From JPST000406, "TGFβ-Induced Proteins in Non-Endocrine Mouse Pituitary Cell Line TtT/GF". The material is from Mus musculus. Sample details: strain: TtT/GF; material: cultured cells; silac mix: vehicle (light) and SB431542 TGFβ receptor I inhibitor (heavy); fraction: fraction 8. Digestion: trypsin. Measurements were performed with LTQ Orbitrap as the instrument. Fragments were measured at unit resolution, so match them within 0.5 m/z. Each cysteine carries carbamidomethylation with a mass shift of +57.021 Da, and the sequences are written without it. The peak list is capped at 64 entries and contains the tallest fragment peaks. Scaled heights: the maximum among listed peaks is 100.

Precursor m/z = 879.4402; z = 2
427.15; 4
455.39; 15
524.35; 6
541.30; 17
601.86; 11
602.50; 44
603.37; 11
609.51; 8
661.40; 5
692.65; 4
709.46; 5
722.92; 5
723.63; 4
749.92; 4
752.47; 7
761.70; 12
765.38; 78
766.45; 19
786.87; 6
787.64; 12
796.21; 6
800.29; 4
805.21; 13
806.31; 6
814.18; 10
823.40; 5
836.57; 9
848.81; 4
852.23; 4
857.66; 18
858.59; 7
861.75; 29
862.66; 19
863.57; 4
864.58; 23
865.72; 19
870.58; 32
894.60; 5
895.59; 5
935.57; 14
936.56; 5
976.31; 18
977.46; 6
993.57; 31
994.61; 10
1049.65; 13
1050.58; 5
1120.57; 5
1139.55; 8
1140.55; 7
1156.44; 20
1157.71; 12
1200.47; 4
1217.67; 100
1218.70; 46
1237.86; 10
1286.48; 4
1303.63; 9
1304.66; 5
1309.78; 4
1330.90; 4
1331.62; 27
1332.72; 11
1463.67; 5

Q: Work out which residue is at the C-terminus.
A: Arginine, written R.

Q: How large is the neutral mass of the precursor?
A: In daltons, 1756.866, from (m/z − 1.00728) × 2.

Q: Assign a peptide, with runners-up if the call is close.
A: AIELNPANAVYFCNR(+6.02)
ID confidence: 99%

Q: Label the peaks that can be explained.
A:
| m/z | ion |
|---|---|
| 1217.67 | y10 |
| 765.38 | y5 |
| 1218.70 | y10+i |
| 602.50 | y4 |
| 870.58 | p-H2O^2 |
| 993.57 | b10 |
| 1331.62 | y11 |
| 864.58 | y6 |
| 1156.44 | b11 |
| 766.45 | y5+i |
| 541.30 | b5 |
| 455.39 | y3 |
| 935.57 | y7 |
| 1049.65 | y8 |
| 787.64 | y13^2 |
| 1332.72 | y11+i |
| 603.37 | y4+i |
| 994.61 | b10+i |
| 1303.63 | b12 |
| 609.51 | y10^2 |
| 1139.55 | b11-NH3 |
| 1140.55 | b11-NH3+i |
| 524.35 | b5-NH3 |
| 894.60 | b9 |
| 709.46 | b7 |
| 1304.66 | b12+i |
| 722.92 | y12^2 |
| 1050.58 | y8+i |
| 936.56 | y7+i |
| 823.40 | b8 |
| 1463.67 | b13 |
| 1120.57 | y9 |
| 427.15 | b4 |

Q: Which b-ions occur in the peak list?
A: b4, b5, b7, b8, b9, b10, b11, b12 and b13.

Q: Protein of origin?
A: Small glutamine-rich tetratricopeptide repeat-containing protein alpha (Sgta, Q8BJU0), residues 118 to 132.